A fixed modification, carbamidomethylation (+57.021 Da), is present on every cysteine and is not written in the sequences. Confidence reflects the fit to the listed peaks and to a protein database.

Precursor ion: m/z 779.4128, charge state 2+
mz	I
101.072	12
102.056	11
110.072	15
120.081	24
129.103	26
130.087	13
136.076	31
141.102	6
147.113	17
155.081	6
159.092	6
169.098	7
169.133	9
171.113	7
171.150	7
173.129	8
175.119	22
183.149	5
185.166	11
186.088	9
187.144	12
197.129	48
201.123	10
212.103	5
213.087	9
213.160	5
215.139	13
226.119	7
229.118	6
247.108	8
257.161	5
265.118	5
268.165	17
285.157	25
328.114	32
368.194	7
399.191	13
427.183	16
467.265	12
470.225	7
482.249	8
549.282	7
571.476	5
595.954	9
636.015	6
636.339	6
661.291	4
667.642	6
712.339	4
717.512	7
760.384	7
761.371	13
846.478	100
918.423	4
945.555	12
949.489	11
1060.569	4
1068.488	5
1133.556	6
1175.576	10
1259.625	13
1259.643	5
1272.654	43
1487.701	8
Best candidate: LTAPDDVPLGMTVTK
Posterior probability: 99%
Modifications: none
Formula: C68H116N16O23S
Precursor error: -0.6 ppm
Explained intensity: 42%
Protein: Uncharacterized protein (Tb06.5F5.940, Q583L9)
Protein positions: 2993-3007
Precursor neutral mass: 1556.811 Da
Peaks accounted for: y1 147.113, y6 636.339, y8 846.478, y10 1060.569, y12 1272.654, b2 215.139, y1-H2O 129.103, y1-NH3 130.087, b2-H2O 197.129, b3-H2O 268.165, a2 187.144, int. PDD 328.114, int. PDDV 427.183

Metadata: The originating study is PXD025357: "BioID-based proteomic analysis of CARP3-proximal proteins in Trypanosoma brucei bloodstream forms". This sample is of Trypanosoma brucei origin. Sample details: material: cells; time: bloodstream form. Proteins were proteolysed with trypsin. Analysis was carried out on Q Exactive. The peak lists were processed by MaxQuant, which moves fragments of known charge to their 1+ m/z.